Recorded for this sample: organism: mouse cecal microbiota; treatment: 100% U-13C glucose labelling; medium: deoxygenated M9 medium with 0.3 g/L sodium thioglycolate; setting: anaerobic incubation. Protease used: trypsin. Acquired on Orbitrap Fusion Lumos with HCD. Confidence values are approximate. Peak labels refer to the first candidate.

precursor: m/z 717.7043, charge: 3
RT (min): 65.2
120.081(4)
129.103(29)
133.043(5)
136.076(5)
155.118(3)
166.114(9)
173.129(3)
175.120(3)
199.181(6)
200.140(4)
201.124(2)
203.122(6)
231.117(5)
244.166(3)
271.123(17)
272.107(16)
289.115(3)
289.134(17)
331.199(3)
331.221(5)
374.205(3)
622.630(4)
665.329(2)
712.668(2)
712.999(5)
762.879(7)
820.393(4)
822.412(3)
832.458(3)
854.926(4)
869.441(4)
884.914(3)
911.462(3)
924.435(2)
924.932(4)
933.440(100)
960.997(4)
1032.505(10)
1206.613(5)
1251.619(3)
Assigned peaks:
- y12, 1251.62
- y17++, 854.93
- y18++, 911.46
- y19++, 961.00
- b2, 231.12
- y1-H2O, 129.10
- a2, 203.12
- immonium F, 120.08
Top candidate: VMVLSEAGIAEGFVTDEGAKK
Match confidence: possible
Measured neutral mass: 2150.091 Da
Probable co-eluting peptide: SSNIYDYFLSPK/2 at m/z 717.35, with y2 244.17, b3 289.12, y3 331.20, y7 869.44, y8 1032.51